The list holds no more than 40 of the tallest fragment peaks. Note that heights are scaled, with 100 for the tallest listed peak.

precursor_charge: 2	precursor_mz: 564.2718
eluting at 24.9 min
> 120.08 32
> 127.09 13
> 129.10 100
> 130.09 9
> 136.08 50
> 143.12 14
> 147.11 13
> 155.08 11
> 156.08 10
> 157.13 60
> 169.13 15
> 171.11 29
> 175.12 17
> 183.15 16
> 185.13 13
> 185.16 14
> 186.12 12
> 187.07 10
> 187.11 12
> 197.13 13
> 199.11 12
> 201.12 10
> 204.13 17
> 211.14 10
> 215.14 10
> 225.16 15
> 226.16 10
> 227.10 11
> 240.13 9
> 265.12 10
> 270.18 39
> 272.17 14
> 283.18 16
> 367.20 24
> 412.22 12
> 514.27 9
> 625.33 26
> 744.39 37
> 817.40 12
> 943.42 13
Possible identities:
* ALGGEDAFYGK (99%)
Molecular formula: C51H74N12O17 | Theoretical neutral mass: 1126.5295 Da | Backbone bonds with an ion: 5 of 10 | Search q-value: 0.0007 | Neutral mass: 1126.529 Da
Labelled peaks:
120.08: immonium F
129.10: y1-H2O
130.09: y1-NH3
136.08: immonium Y
147.11: y1
157.13: a2
185.13: b2
186.12: y2-H2O
187.11: y2-NH3
204.13: y2
367.20: y3
514.27: y4
943.42: y9

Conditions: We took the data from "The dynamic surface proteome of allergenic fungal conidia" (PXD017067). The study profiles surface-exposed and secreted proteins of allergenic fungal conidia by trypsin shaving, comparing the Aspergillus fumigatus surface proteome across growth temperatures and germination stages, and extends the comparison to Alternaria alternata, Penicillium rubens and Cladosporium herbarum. Sample details: organism: Alternaria alternata; material: resting conidia. Cleavage enzyme: trypsin. Instrument | Q Exactive.